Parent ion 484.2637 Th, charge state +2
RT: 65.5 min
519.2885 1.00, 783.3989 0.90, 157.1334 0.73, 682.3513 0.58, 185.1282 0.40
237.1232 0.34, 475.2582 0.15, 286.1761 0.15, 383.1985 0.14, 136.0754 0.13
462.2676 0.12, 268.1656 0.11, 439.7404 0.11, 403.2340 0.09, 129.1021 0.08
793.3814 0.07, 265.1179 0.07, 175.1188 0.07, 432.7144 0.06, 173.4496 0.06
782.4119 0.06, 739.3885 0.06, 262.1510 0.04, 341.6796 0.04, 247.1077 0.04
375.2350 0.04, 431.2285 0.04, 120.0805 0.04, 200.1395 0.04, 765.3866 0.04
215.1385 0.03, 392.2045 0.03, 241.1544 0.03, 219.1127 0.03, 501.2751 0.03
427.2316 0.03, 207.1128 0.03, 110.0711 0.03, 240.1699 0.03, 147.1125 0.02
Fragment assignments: 136.08 imm. Y, 157.13 a2, 175.12 y1, 185.13 b2, 215.14 int. LT, 237.12 int. TY-CO, 247.11 int. TY-H2O, 262.15 y2, 265.12 int. TY, 268.17 b3-H2O, 286.18 b3, 341.68 y6^2, 375.24 y3, 383.20 y7-H2O^2, 392.20 y7^2, 431.23 b4-H2O, 439.74 y8-H2O^2, 462.27 y4, 475.26 precursor-H2O^2, 501.28 y5-H2O, 519.29 y5, 682.35 y6, 765.39 y7-H2O, 783.40 y7
Peptide: ALTYGSLSR (99%)
Modified residues: none; Chemical formula: C42H70N12O14; Bonds covered: 7 of 8; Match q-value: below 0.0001; Protein's organism: Enterocloster hominis

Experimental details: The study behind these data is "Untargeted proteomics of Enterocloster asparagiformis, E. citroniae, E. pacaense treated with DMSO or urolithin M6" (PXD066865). Recorded for this sample: material: cell lysate; treatment: vehicle (DMSO); time: 4 h. The proteins had been digested by trypsin. Source instrument: Orbitrap Fusion.